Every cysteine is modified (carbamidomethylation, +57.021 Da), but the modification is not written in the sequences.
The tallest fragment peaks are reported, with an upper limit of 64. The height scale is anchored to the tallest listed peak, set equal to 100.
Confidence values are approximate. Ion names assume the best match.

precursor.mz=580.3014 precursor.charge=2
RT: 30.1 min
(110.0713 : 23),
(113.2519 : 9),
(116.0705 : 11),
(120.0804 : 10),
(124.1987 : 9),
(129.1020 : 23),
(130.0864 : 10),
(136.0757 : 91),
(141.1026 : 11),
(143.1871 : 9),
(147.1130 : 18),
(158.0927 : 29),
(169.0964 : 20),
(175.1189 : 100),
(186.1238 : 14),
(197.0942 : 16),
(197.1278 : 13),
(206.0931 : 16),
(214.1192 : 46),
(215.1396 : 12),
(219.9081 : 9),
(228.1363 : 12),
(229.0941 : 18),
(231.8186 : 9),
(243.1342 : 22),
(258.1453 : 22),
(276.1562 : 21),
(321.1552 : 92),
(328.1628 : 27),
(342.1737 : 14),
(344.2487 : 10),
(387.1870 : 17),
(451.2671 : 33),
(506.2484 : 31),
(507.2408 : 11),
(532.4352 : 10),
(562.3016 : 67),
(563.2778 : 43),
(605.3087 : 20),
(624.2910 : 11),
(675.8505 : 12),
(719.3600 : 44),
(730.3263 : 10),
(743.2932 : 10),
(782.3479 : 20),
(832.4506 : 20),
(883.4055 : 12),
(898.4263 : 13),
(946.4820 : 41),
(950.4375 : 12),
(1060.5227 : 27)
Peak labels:
147.1130 → y1
276.1562 → y2
506.2484 → y4
605.3087 → y5
719.3600 → y6
832.4506 → y7
946.4820 → y8
1060.5227 → y9
214.1192 → b2
328.1628 → b3
129.1020 → y1-H2O
130.0864 → y1-NH3
258.1453 → y2-H2O
387.1870 → y3-H2O
197.0942 → b2-NH3
186.1238 → a2
Sequence: VNNLNVTEEK
Match confidence: confident
Mods: none | Calculated mass: 1158.5881 Da | Precursor mass error: +0.2 ppm | Cleavages seen: 8 of 9 | Species: Homo sapiens | Specificity: one end was not made by the enzyme | Residues whose order the peaks leave open: T7-E8

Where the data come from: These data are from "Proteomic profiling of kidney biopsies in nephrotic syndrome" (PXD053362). Origin (species): Homo sapiens. Recorded for this sample: material: laser-microdissected kidney biopsy tissue (FFPE); clinical group: idiopathic nephrotic syndrome. Digest: trypsin. The instrument in this experiment was Orbitrap Exploris 480; ions were fragmented by HCD.